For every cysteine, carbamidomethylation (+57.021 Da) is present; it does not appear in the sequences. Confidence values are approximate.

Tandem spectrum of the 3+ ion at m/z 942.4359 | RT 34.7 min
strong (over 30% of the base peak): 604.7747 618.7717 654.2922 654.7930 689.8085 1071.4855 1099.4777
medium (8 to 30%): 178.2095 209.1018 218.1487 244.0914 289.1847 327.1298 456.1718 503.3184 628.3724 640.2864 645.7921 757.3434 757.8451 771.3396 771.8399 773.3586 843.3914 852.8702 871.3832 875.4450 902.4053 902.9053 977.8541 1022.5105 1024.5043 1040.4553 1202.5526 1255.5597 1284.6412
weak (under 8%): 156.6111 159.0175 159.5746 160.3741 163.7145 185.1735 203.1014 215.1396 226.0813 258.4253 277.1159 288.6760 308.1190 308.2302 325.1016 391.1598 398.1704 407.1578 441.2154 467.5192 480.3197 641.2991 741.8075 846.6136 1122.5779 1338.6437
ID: INEDNREPMHAAYYVFENETLAAK
Certainty: secure, 99%
Calculated monoisotopic mass: 2824.3126 Da | Error: -9.5 ppm | Backbone bonds with an ion: 13 of 23 | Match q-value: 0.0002 | Protein's organism: Flavobacterium johnsoniae | Measured neutral mass: 2824.286 Da
Ion assignments: {"internal HA": 209.1018, "internal TL": 215.1396, "y2": 218.1487, "internal NE-H2O": 226.0813, "internal NE": 244.0914, "internal FE": 277.1159, "y3": 289.1847, "internal YY": 327.1298, "internal FEN": 391.1598, "internal AYY": 398.1704, "y5": 503.3184, "b10²⁺": 618.7717, "b11²⁺": 654.2922, "b11²⁺ isotope": 654.7930, "b12²⁺": 689.8085, "b13²⁺": 771.3396, "b13²⁺ isotope": 771.8399, "a7": 843.3914, "b14²⁺": 852.8702, "b7": 871.3832, "y8": 875.4450, "b15²⁺": 902.4053, "y9": 1022.5105, "b17²⁺": 1040.4553, "a9": 1071.4855, "b9": 1099.4777, "y11": 1284.6412}

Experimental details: This one is from Flavobacterium johnsoniae UW101. Sample conditions: strain: UW101; material: soluble fraction; extract: SDS-PAGE gel bands, trypsin digest. The proteins had been digested by trypsin. Acquisition instrument: Orbitrap Fusion Lumos.